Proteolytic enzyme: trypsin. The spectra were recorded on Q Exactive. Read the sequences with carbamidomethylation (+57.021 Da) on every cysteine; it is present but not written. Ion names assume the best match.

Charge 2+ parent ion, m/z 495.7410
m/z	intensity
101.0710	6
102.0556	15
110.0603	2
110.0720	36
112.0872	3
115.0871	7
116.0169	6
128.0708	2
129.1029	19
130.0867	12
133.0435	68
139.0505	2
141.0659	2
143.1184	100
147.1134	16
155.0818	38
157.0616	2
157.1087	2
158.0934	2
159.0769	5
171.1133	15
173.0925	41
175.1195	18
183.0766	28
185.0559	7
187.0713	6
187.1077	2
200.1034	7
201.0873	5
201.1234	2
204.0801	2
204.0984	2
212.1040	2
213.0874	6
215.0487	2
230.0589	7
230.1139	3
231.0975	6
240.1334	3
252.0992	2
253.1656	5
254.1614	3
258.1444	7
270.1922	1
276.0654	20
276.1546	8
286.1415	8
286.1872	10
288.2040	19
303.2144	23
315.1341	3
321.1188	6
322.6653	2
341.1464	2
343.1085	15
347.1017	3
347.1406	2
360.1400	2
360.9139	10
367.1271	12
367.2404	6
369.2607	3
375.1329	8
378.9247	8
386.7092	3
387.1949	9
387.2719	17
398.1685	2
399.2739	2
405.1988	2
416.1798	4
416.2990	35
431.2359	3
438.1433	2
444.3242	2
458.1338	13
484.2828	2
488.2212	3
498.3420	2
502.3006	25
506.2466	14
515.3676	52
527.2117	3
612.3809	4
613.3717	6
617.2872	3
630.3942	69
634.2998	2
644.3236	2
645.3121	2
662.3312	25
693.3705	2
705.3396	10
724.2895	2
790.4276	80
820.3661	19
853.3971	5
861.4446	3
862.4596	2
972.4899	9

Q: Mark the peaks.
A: imm Q = 101.07; imm E = 102.06; y1-H2O = 129.10; y1-NH3 = 130.09; a2 = 143.12; y1 = 147.11; b2 = 171.11; a3 = 258.14; y2 = 276.15; b3 = 286.14; y3-H2O = 387.19; y3 = 405.20; y4 = 506.25; y5-NH3 = 617.29; y5 = 634.30; y6 = 705.34; y7 = 820.37

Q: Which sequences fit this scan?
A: GIDAQTEEK [99%]
Apparently also in the isolation window: EACDVIRK, 2+, precursor 495.76. Ions: b2 = 201.09; y2 = 303.21; y3 = 416.30; y4 = 515.37; y5 = 630.39; y6 = 790.43